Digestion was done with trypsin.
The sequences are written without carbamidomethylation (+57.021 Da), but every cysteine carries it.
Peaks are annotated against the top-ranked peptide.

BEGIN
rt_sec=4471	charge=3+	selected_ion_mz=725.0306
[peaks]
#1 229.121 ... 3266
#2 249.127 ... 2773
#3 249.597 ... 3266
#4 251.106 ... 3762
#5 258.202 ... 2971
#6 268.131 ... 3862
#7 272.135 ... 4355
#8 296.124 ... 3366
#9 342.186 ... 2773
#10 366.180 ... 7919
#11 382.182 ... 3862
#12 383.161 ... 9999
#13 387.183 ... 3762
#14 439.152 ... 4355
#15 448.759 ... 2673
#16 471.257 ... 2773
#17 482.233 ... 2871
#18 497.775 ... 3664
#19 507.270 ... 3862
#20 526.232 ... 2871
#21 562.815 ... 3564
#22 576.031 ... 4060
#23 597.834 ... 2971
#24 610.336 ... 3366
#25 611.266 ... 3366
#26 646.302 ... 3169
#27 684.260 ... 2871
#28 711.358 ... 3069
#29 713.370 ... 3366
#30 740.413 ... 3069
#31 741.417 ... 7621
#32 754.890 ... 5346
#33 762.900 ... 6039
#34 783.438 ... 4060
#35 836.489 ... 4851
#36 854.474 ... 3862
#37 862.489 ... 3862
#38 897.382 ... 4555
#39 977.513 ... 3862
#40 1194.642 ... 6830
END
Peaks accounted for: y6 at 783.438, y7++ at 448.759, y9++ at 562.815, y13++ at 762.900, y10-NH3 at 1194.642
Top hit: VWTFDPSESIDIAFFSRR (weak)